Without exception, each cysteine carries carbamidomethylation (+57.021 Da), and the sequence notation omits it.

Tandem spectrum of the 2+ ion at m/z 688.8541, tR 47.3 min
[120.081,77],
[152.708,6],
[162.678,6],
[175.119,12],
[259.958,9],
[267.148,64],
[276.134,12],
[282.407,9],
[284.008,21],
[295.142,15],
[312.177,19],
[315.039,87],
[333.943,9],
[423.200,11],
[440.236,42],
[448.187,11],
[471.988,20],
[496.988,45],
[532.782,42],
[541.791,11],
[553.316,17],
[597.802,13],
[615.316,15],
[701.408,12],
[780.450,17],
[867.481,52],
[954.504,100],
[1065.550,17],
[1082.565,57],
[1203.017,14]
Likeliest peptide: FFQSSNLIQHR (confidence 99%)
Mods: none
Chemical formula: C62H93N19O17
Matched intensity: 69%
Cleavages seen: 9 of 10
Observed mass: 1375.694 Da
Fragment assignments:
  175.119 y1+
  312.177 y2+
  440.236 y3+
  553.316 y4+
  780.450 y6+
  867.481 y7+
  954.504 y8+
  1082.565 y9+
  541.791 y9++
  615.316 y10++
  295.142 b2+
  423.200 b3+
  1065.550 b9+
  532.782 y9-H2O++
  267.148 a2+
  276.134 int(FQ)
  120.081 imm. F

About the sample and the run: The specimen is from Homo sapiens. How were the ions fragmented? By HCD.